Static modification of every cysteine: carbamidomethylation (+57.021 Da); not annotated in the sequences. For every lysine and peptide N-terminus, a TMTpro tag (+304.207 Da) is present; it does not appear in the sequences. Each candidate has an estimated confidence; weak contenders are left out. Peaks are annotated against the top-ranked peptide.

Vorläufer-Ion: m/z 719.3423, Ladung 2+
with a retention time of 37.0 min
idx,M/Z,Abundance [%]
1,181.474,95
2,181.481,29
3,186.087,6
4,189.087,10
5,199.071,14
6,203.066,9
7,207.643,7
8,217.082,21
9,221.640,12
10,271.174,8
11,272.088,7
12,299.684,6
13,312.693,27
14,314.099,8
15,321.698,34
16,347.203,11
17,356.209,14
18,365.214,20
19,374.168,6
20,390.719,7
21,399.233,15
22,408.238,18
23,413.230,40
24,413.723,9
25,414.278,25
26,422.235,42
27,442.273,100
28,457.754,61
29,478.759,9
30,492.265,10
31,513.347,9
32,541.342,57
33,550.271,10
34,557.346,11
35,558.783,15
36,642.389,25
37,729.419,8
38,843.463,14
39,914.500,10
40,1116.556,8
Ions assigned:
- 442.273: b1
- 541.342: b2
- 642.389: b3
- 729.419: b4
- 843.463: b5
- 422.235: b5++
- 914.500: b6
- 457.754: b6++
- 1116.556: b8
- 558.783: b8++
- 217.082: y2-H2O
- 413.230: b5-H2O++
- 413.723: b5-NH3++
- 492.265: b7-H2O++
- 550.271: b8-NH3++
- 414.278: a1
- 513.347: a2
- 186.087: int NA
- 189.087: int TS
- 203.066: int SD
- 374.168: int TSNA
Proposed peptide: HVTSNASDSES
Est. probability: 0.99
Modified residues: only the fixed ones | Elemental formula: C51[13C]7H93N15[15N]2O25 | Error: -0.2 ppm | Matched intensity: 58% | Bonds covered: 7 of 10 | Neutral mass: 1436.670 Da | Termini: one end was not made by the enzyme | Stretches of unproven order: S7-D8, S9-S11

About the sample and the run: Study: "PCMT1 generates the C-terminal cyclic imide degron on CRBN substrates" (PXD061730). Species listed for the study: Homo sapiens and Mus musculus. Experimental condition: run type: fraction series; material: hippocampus; tmt channels: wild type and Crbn knockout mice (4 each); fraction: 4. The enzyme used for digestion was trypsin. Data were collected with HCD fragmentation on Orbitrap Eclipse.